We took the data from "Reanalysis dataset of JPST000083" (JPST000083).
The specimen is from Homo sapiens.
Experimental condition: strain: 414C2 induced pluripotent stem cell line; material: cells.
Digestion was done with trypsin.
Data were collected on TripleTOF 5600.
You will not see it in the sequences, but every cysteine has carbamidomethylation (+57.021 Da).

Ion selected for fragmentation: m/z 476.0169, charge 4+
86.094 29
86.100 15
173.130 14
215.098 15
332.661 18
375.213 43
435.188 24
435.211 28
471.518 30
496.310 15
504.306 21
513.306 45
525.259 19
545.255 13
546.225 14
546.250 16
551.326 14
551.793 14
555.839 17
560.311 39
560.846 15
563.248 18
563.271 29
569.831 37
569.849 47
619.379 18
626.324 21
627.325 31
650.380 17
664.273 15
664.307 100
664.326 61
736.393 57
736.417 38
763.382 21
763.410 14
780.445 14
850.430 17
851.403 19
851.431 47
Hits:
1. RPNKPLFTALVTQCQK	90%
Modifications: only the fixed ones
Calculated monoisotopic mass: 1900.0353 Da
Mass error: +1.7 ppm
Matched intensity: 41%
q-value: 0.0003
Precursor neutral mass: 1900.038 Da
Annotation:
435.211,y3
563.271,y4
664.307,y5
332.661,y5²⁺
763.382,y6
496.310,b4
513.306,b9²⁺
569.849,b10²⁺
619.379,b11²⁺
545.255,y4-H2O
546.225,y4-NH3
504.306,b9-H2O²⁺
560.846,b10-H2O²⁺
471.518,prec-H2O⁴⁺
86.094,Imm-L/I